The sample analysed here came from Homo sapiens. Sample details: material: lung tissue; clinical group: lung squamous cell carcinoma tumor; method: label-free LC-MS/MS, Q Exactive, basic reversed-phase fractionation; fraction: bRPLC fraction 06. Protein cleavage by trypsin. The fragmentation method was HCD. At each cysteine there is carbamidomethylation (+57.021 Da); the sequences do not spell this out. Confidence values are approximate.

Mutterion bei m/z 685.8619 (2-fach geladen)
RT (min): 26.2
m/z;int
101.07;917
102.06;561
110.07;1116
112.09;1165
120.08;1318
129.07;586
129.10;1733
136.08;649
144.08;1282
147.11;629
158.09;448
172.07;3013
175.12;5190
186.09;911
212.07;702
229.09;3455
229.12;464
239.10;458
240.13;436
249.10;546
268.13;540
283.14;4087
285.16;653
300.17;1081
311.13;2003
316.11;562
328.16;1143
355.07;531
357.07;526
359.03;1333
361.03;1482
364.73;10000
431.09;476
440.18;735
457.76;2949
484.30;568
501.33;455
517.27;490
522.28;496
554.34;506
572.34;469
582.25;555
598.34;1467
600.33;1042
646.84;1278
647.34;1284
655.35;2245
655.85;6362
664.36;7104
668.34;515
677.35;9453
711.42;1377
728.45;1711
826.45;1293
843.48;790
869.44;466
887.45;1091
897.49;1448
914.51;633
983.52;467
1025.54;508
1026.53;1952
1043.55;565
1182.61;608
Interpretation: (carb)-QGVEADINGLRR (prob. 0.99)
Modified residues: carbamylation on the N-terminus
Chemical formula: C55H95N21O20
Theoretical neutral mass: 1369.7062 Da
Mass error: +2.2 ppm
Matched intensity: 60%
Cleavages seen: 8 of 11
Precursor neutral mass: 1369.709 Da
Peak identities: y_6^2 364.73, parent-NH3^2 677.35, y_1 175.12, b_2 229.09, b_1 172.07, y_8^2 457.76, b_3-NH3 311.13, y_9-NH3 1026.53, y_6 728.45, y_5-NH3 598.34, y_8-NH3 897.49, y_6-NH3 711.42, y_7-NH3 826.45, a_1 144.08, R-NH3 immonium 112.09, b_3 328.16, a_3 300.17, y_11^2 600.33, Q immonium 101.07, y_7 843.48, b_4-NH3 440.18, b_2-NH3 212.07, int(ING) 285.16, y_8 914.51, y_11-NH3 1182.61, y_4-NH3 484.30, y_9 1043.55, int(EAD) 316.11, E immonium 102.06, y_9-H2O 1025.54, y_9^2 522.28, int(VE) 229.12, y_4 501.33, y_1-NH3 158.09